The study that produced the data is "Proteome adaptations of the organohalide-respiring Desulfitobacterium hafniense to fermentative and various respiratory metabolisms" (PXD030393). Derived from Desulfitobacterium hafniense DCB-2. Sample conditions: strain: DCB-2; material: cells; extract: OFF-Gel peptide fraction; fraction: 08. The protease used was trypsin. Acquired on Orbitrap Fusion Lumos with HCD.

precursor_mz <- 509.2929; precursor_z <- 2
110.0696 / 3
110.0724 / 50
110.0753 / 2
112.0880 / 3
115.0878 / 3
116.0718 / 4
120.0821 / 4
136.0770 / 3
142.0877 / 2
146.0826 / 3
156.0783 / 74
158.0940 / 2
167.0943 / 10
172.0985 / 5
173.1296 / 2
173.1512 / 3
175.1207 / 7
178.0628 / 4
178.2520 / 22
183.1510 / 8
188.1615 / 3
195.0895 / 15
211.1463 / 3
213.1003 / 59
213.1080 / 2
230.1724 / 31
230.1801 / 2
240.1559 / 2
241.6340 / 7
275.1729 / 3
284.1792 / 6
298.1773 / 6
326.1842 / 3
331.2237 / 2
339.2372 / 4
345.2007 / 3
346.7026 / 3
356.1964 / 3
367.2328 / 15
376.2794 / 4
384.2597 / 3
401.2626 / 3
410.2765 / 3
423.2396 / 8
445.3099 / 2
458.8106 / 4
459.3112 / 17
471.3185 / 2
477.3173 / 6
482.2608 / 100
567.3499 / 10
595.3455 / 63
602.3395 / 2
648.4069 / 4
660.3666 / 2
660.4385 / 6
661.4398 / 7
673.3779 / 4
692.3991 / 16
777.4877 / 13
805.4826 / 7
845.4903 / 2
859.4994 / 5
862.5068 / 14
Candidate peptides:
- (tmt)-HDLPIGH (confidence 85%)
- (tmt)-HDIPLGH (confidence 10%)
Mass alone cannot separate the I and L versions.
Mods: a TMT 6/10/11-plex tag on the N-terminus
Formula: C43[13C]4H73N12[15N]O12
Precursor mass error: +10.4 ppm
Matched intensity: 71%
Cleavages seen: 6 of 6
Precursor neutral mass: 1016.571 Da
Specificity: one end was not made by the enzyme
Stretches of unproven order: none
Interpreted peaks, taking the likeliest candidate: immonium H at 110.0724, y1 at 156.0783, int(LP-28) at 183.1510, y2-18 at 195.0895, int(LP) at 211.1463, y2 at 213.1003, whole tag at 230.1724, y3 at 326.1842, a1 at 339.2372, b4^2+ at 346.7026, b1 at 367.2328, y4 at 423.2396, b2 at 482.2608, a3 at 567.3499, b3 at 595.3455, b4 at 692.3991, a5 at 777.4877, b5 at 805.4826, b6 at 862.5068